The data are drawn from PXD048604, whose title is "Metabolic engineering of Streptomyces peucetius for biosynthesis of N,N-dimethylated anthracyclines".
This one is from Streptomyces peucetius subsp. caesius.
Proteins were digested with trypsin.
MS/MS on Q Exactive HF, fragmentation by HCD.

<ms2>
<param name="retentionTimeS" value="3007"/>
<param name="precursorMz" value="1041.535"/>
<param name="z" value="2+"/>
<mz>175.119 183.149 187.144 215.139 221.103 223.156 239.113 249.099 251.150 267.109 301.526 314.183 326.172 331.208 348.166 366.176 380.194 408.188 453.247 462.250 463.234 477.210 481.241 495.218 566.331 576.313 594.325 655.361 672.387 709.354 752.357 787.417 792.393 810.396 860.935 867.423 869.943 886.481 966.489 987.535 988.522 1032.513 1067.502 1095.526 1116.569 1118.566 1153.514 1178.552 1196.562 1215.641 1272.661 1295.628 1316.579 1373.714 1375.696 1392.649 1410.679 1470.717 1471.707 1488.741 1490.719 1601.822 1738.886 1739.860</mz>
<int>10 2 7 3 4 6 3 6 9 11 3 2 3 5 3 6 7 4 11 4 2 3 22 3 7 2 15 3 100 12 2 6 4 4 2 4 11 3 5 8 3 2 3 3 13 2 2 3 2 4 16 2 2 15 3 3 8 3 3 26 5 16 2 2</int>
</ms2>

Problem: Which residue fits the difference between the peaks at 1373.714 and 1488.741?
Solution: The gap is 115.027, which matches aspartate (D), residue mass 115.027.

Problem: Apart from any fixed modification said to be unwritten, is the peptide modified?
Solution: No modifications to list.

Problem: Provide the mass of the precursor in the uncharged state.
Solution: Using (m/z − 1.00728) × 2, the mass is 2081.055 Da.

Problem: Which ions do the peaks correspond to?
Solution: 175.119 [y(1)+], 331.208 [y(3)+], 462.250 [y(4)+], 672.387 [y(6)+], 787.417 [y(7)+], 886.481 [y(8)+], 987.535 [y(9)+], 1116.569 [y(10)+], 1215.641 [y(11)+], 1272.661 [y(12)+], 1373.714 [y(13)+], 1488.741 [y(14)+], 1601.822 [y(15)+], 1738.886 [y(16)+], 869.943 [y(16)++], 215.139 [b(2)+], 481.241 [b(4)+], 594.325 [b(5)+], 709.354 [b(6)+], 810.396 [b(7)+], 867.423 [b(8)+], 966.489 [b(9)+], 1095.526 [b(10)+], 1410.679 [b(13)+], 314.183 [y(3)-NH3+], 655.361 [y(6)-NH3+], 1470.717 [y(14)-H2O+], 1471.707 [y(14)-NH3+], 860.935 [y(16)-H2O++], 326.172 [b(3)-H2O+], 463.234 [b(4)-H2O+], 576.313 [b(5)-H2O+], 792.393 [b(7)-H2O+], 1392.649 [b(13)-H2O+], 187.144 [a(2)+], 453.247 [a(4)+], 566.331 [a(5)+], 1032.513 [precursor-H2O++], 223.156 [int. HL-CO], 239.113 [int. EH-CO], 249.099 [int. EH-H2O], 251.150 [int. HL], 267.109 [int. EH], 366.176 [int. HLD], 380.194 [int. LEH], 495.218 [int. EHLD]

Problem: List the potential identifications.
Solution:
#1 TLEHLDTGVETVDPIMGVR: near certain

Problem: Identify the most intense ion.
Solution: That's y(6)+ at m/z 672.387, in other words the last 6 residues (PIMGVR), charge 1+.

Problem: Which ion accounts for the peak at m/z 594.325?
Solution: Ion: b(5)+. m/z: 594.325. Corresponds to the first 5 residues (TLEHL), charge 1+.

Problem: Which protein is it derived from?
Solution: Argininosuccinate synthase (argG, A0ABY6IEV7), residues 206 to 224.

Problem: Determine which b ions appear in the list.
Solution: b2, b4, b5, b6, b7, b8, b9, b10 and b13.